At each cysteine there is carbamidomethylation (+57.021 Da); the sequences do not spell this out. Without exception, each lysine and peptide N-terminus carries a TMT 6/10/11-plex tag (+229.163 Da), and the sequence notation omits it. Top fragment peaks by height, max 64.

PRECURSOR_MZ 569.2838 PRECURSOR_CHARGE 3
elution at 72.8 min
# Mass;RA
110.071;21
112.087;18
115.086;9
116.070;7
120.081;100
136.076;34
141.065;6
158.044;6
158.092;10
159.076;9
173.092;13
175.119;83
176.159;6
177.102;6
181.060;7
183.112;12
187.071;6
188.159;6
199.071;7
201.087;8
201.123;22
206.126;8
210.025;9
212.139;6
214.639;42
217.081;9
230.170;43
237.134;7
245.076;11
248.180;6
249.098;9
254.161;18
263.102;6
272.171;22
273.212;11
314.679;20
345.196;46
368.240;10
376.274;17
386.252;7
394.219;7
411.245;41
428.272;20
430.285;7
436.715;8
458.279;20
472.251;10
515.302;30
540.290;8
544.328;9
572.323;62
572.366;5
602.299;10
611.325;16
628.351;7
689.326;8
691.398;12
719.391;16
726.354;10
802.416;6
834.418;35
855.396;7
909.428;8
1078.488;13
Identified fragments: y_1 (175.119), y_3 (428.272), y_3++ (214.639), y_5 (628.351), y_5++ (314.679), y_7++ (436.715), b_1 (345.196), b_2 (458.279), b_3 (515.302), b_4 (572.323), b_5 (719.391), b_6 (834.418), b_8 (1078.488), y_1-NH3 (158.092), y_3-NH3 (411.245), y_3-NH3++ (206.126), y_4-NH3 (540.290), y_5-NH3 (611.325), y_6-NH3 (726.354), y_7-NH3 (855.396), a_2 (430.285), a_4 (544.328), a_5 (691.398), internal DA-CO (159.076), internal AE-CO (173.092), internal DA (187.071), internal AE (201.087), internal DE-CO (217.081), internal DE (245.076), internal PR (254.161), internal FD (263.102), immonium R-NH3 (112.087), immonium F (120.081), intact tag (230.170)
Possible sequences:
1. DLGGFDEDAEPRR (confidence 0.99)
Modifications: only the fixed ones
Elemental formula: C69[13C]4H113N20[15N]O26
Calculated mass: 1704.8270 Da
Precursor error: +1.5 ppm
Backbone bonds with an ion: 9 of 12
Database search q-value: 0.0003
Species: Homo sapiens
Precursor neutral mass: 1704.830 Da
Order taken from the database: E7-D8, A9-E10, P11-R12

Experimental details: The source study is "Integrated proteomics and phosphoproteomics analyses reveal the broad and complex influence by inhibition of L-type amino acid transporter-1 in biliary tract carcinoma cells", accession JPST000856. The sample is from Homo sapiens. The sample: strain: KKU-100; material: biliary tract cancer cells; extract: whole proteome. Cleavage enzyme: trypsin. Acquired on Q Exactive.